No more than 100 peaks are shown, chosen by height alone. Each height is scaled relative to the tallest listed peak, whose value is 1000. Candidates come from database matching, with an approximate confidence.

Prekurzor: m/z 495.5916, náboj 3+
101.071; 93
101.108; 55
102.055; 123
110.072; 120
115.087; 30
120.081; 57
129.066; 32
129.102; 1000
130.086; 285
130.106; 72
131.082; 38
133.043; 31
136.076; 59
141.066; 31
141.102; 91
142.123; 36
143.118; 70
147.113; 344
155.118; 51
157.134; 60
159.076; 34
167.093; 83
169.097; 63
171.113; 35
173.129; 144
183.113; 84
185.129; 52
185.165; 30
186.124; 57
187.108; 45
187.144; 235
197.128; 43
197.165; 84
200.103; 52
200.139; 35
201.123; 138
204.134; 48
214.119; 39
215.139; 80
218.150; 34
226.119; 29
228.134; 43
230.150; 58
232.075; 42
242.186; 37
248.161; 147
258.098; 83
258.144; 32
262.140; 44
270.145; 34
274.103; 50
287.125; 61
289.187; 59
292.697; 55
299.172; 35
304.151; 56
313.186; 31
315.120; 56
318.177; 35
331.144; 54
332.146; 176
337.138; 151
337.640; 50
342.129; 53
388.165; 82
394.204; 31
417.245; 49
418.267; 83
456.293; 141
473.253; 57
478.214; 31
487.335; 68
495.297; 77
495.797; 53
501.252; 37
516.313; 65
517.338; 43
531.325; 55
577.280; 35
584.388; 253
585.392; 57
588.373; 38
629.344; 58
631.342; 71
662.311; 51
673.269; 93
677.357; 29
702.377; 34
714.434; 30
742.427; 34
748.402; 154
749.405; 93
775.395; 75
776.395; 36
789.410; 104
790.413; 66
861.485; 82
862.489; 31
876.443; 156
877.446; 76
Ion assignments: 101.108 [immonium K], 102.055 [immonium E], 110.072 [immonium H], 129.102 [y1-H2O], 130.086 [y1-NH3], 130.106 [y1-H2O isotope], 147.113 [y1], 167.093 [a1], 200.139 [y3-NH3(2+)], 292.697 [y5(2+)], 304.151 [a2], 332.146 [b2], 337.138 [b5(2+)], 337.640 [b5(2+) isotope], 342.129 [int. PED], 487.335 [y4], 584.388 [y5], 585.392 [y5 isotope], 673.269 [b5]
Putative IDs:
1) [+57.0215]-HHPEDVEPALRK	about even
2) HH[+57.0215]PEDVEPALRK	less likely
3) H[+57.0215]HPEDVEPALRK	less likely

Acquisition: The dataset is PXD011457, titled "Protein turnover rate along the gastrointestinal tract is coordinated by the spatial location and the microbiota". The material is from Mus musculus. The sample: fraction: SAX fraction pH 11. The peptides result from digestion with trypsin. The peptide ions were fragmented by HCD.